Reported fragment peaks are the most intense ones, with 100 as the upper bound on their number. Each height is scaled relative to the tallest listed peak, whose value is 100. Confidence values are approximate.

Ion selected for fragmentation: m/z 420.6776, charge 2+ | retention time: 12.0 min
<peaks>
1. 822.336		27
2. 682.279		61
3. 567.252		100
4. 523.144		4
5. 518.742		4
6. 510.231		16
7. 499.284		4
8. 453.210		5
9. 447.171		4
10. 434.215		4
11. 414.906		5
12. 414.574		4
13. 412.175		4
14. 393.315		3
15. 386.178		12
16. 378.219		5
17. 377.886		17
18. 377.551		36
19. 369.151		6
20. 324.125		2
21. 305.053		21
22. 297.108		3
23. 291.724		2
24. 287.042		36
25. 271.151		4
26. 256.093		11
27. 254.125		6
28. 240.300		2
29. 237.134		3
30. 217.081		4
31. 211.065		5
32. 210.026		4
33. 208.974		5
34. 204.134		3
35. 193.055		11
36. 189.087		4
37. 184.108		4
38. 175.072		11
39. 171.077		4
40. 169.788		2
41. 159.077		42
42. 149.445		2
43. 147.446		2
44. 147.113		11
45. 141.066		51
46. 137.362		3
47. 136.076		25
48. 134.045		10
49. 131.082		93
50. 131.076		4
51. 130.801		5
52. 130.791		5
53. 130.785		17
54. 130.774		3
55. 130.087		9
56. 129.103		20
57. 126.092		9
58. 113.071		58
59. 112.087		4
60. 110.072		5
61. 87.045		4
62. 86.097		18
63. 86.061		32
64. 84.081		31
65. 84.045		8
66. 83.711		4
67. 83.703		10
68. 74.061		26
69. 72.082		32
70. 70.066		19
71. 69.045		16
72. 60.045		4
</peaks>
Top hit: GTDGGRYD 0.99
Modifications: none
Calculated monoisotopic mass: 839.3410 Da
Explained intensity: 44%
Cleavages seen: 6 of 7
Protein match: SEC23-interacting protein (SEC23IP, Q9Y6Y8)
Species: Homo sapiens
Neutral mass: 839.341 Da
Peak labels: 567.252 is y5 | 131.082 is a2 | 682.279 is y6 | 141.066 is b2-H2O | 159.077 is b2 | 74.061 is imm. T | 136.076 is imm. Y | 510.231 is y4 | 386.178 is int DGGR | 256.093 is b3-H2O | 134.045 is y1 | 453.210 is y3 | 271.151 is int GGR | 434.215 is int GGRY | 112.087 is imm. R-NH3 | 297.108 is y2

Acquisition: Biological source: Homo sapiens. Conditions of this sample: material: ovarian tumor tissue; clinical group: high-grade serous ovarian carcinoma; extract: MHC class I immunoprecipitated peptides (W6/32). The peptides went into the measurement without being digested by a protease. Note that the instrument was Q Exactive HF.